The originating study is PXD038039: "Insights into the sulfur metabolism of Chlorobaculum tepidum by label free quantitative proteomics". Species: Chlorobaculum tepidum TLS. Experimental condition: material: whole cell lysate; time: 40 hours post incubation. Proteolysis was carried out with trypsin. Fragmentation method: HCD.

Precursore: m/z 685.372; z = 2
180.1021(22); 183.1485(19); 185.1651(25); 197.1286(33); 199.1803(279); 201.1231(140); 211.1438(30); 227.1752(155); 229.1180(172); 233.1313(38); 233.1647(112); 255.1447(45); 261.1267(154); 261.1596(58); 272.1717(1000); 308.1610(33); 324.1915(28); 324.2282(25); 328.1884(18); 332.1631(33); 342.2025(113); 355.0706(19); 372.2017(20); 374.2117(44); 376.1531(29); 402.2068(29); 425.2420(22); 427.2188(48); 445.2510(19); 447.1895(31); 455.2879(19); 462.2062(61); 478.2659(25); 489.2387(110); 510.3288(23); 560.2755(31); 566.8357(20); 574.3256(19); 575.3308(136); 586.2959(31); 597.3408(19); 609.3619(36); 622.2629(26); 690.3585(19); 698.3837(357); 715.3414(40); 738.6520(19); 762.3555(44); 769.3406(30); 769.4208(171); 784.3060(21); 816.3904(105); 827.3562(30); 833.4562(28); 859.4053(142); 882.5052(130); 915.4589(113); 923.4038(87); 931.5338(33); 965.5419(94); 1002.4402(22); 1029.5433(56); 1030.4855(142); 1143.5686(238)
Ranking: {"IILDVTETFYR": "near certain, 99%"}
Molecular formula: C64H100N14O19 | Explained intensity: 22% | Cleavages seen: 6 of 10 | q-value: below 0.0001 | Taxon: Chlorobaculum tepidum | Precursor neutral mass: 1368.729 Da | Residues the ladder does not order: T8-R11
What each peak is:
586.2959  y4
715.3414  y5
816.3904  y6
915.4589  y7
1030.4855  y8
1143.5686  y9
227.1752  b2
455.2879  b4
199.1803  a2
328.1884  LDV internal
Likely co-fragmented peptide: DLIM[+15.9949]LAPTLDPR, 2+, precursor 685.87. Ions: b2 229.1180, y2 272.1717, b3 342.2025, b4 489.2387, y6 698.3837, y7 769.4208, y8 882.5052, y9 1029.5433